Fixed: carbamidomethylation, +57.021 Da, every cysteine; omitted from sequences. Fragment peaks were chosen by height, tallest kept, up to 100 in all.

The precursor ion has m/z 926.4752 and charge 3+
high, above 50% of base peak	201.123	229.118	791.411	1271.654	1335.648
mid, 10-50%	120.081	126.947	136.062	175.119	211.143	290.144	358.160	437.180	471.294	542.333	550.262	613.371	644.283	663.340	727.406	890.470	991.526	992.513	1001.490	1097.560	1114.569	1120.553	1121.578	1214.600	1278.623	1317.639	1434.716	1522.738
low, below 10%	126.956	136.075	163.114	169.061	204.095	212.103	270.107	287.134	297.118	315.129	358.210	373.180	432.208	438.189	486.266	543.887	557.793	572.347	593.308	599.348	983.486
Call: DIEGQTPLFLAASVGGTETVQLLM[+15.9949]DR
Assignment confidence: secure, 99%
Other contenders: none
Formula: C120H197N31O42S
Theoretical neutral mass: 2776.3953 Da
Matched intensity: 85%
Explained peaks: immonium F 120.081 | y1 175.119 | a2 201.123 | int. PL 211.143 | b2 229.118 | int. GQT 287.134 | y2 290.144 | int. EGQ-H2O 297.118 | int. EGQ 315.129 | b3 358.160 | int. PLF 358.210 | y3-CH4SO 373.180 | y3 437.180 | int. PLFL 471.294 | y4-CH4SO 486.266 | int. PLFLA 542.333 | y4 550.262 | y5-CH4SO 599.348 | int. PLFLAA 613.371 | b6 644.283 | y5 663.340 | y6-CH4SO 727.406 | y6 791.411 | y7 890.470 | b9-H2O 983.486 | y8 991.526 | b9 1001.490 | b10-NH3 1097.560 | b10 1114.569 | y9 1120.553 | y12-CH4SO 1271.654 | y11 1278.623 | y12-H2O 1317.639 | y12 1335.648 | y13 1434.716

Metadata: The digest was prepared with trypsin. Fragmentation method: HCD.